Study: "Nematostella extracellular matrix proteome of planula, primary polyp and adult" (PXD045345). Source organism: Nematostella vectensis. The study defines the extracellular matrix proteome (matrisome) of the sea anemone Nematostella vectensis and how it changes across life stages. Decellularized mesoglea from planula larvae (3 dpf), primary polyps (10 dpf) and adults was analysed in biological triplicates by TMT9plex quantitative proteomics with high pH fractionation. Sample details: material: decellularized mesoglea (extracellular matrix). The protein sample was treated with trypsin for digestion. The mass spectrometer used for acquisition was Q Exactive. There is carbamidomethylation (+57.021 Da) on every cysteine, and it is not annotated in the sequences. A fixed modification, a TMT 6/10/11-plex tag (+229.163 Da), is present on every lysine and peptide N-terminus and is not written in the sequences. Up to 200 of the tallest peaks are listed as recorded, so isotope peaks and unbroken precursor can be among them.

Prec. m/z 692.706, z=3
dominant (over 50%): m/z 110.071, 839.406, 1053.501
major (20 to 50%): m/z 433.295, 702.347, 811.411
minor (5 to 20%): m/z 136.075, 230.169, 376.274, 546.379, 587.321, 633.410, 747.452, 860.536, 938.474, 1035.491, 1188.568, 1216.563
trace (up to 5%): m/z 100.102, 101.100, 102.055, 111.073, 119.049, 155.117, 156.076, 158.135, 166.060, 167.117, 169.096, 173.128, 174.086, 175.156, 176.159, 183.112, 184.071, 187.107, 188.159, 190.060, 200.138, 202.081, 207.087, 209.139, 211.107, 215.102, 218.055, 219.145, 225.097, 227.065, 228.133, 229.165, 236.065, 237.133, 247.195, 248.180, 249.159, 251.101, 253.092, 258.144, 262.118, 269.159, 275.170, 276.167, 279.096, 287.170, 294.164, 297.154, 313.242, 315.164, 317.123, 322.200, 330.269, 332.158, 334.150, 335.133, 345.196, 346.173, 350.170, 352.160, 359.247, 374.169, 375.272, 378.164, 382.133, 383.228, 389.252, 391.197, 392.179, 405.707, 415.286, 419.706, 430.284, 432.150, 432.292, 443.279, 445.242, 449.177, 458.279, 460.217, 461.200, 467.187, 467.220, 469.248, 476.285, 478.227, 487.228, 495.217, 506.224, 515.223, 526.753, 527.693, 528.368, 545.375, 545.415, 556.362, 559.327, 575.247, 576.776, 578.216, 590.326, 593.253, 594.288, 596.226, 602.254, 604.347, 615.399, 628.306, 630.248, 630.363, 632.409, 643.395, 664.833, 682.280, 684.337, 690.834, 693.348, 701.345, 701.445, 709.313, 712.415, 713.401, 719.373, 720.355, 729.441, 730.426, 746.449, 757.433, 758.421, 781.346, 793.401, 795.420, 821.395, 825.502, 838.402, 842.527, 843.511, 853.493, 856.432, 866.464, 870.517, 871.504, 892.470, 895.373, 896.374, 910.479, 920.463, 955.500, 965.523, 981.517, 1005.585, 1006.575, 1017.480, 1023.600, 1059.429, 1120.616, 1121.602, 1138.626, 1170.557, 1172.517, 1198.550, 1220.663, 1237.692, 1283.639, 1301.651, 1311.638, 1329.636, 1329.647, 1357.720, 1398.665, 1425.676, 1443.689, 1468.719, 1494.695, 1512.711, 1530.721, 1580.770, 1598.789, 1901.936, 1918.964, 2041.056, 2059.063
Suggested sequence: DIEDHVDYLNSLGK, confident
Order not shown by the fragments: none
Assigned peaks: 102.055 imm E, 110.071 imm H, 111.073 imm H iso1, 136.075 imm Y, 174.086 int NS-CO, 184.071 int NS-H2O, 187.107 int VD-CO, 200.138 int LN-CO, 202.081 int NS, 209.139 int HV-CO, 215.102 int VD, 225.097 int DH-CO, 228.133 int LN, 230.169 intact tag, 237.133 int HV, 251.101 int DY-CO, 253.092 int DH, 258.144 int SLG, 279.096 int DY, 297.154 int LNS-H2O, 315.164 int LNS, 345.196 b1, 352.160 int DHV, 359.247 y1-NH3, 376.274 y1, 378.164 int VDY, 382.133 int EDH, 391.197 int YLN, 392.179 int DYL, 415.286 y2-H2O, 430.284 a2, 433.295 y2, 458.279 b2, 467.187 int DHVD, 478.227 int YLNS, 495.217 int IEDH, 506.224 int DYLN, 515.223 int HVDY, 528.368 y3-H2O, 546.379 y3, 559.327 a3, 587.321 b3, 615.399 y4-H2O, 633.410 y4, 684.337 b4-H2O, 702.347 b4, 729.441 y5-H2O, 730.426 y5-NH3, 747.452 y5, 811.411 a5, 821.395 b5-H2O, 839.406 b5, 842.527 y6-H2O, 843.511 y6-NH3, 860.536 y6, 866.464 y13++, 910.479 a6, 920.463 b6-H2O, 938.474 b6, 1005.585 y7-H2O, 1006.575 y7-NH3, 1023.600 y7, 1035.491 b7-H2O, 1053.501 b7, 1120.616 y8-H2O, 1121.602 y8-NH3, 1138.626 y8, 1188.568 a8, 1198.550 b8-H2O, 1216.563 b8, 1220.663 y9-NH3, 1237.692 y9, 1301.651 a9, 1311.638 b9-H2O, 1329.647 b9, 1357.720 y10-NH3, 1425.676 b10-H2O, 1443.689 b10, 1512.711 b11-H2O, 1530.721 b11